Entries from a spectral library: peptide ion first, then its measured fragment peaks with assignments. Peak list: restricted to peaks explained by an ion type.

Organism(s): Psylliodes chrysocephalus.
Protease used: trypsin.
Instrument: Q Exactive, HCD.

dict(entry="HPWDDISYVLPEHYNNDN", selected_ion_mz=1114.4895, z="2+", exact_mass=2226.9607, ms2=[(1993.8661,16,"y16"),(1976.8152,6,"y16-NH3"),(1807.7845,5,"y15"),(1464.6366,8,"y12"),(1434.6613,10,"b12-H2O"),(1226.5833,23,"b10"),(1214.5443,7,"y10"),(1208.5728,33,"b10-H2O"),(1105.4861,64,"precursor-H2O++"),(1098.4486,6,"y9-NH3"),(1095.4893,13,"b9-H2O"),(1048.4656,6,"b17++"),(1045.9589,9,"y17++"),(1039.4563,14,"b17-H2O++"),(1014.4271,5,"b8"),(1002.3911,61,"y8"),(996.4222,5,"b8-H2O"),(985.3632,18,"y8-NH3"),(924.9225,6,"b15-H2O++"),(867.8943,6,"b14-H2O++"),(786.3694,11,"b13-H2O++"),(776.2951,16,"y6"),(759.2689,7,"y6-NH3"),(639.2346,7,"y5"),(633.2407,9,"b5-H2O"),(627.2737,5,"internal PWDDI"),(527.2239,5,"internal PEHY"),(514.1941,12,"internal PWDD"),(403.1879,15,"b3-H2O"),(399.1663,6,"internal PWD"),(364.1591,5,"internal PEH"),(235.1189,100,"b2")])
Estimated probability: 0.99

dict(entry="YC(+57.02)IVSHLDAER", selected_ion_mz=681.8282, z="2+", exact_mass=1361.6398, ms2=[(1039.5571,46,"y9"),(926.4675,55,"y8"),(827.4007,78,"y7"),(740.3690,28,"y6"),(603.3093,16,"y5"),(600.2946,29,"y10++"),(536.2482,4,"b4"),(520.2820,17,"y9++"),(437.1848,33,"b3"),(414.1987,11,"y7++"),(375.1979,25,"y3"),(324.1010,100,"b2"),(296.1052,14,"a2"),(175.1188,19,"y1"),(136.0756,30,"immonium Y")])
Estimated probability: 0.99

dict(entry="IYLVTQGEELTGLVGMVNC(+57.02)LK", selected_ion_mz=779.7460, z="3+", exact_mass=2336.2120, ms2=[(1304.6796,8,"b12"),(1286.6661,8,"b12-H2O"),(1191.6183,9,"y11"),(1146.6063,5,"b10"),(1090.5754,14,"y10"),(1033.5284,18,"b9"),(920.4682,37,"y8"),(904.4793,3,"b8"),(874.4485,3,"y16++"),(821.4013,100,"y7"),(804.3732,3,"y7-NH3"),(764.3798,16,"y6"),(718.4156,5,"b6"),(644.3450,4,"y12-NH3++"),(633.3394,20,"y5"),(534.2710,21,"y4"),(517.2490,5,"y4-NH3"),(489.3077,10,"b4"),(461.3130,4,"a4"),(460.7378,4,"y8++"),(420.2275,10,"y3"),(390.2388,23,"b3"),(277.1547,39,"b2"),(275.0804,3,"internal NC(+57.02)"),(272.1604,5,"internal LTG"),(260.1975,3,"y2"),(249.1597,23,"a2"),(213.1599,3,"internal LV"),(187.0710,3,"internal GE"),(185.1649,4,"internal LV-CO")])
Estimated probability: 0.99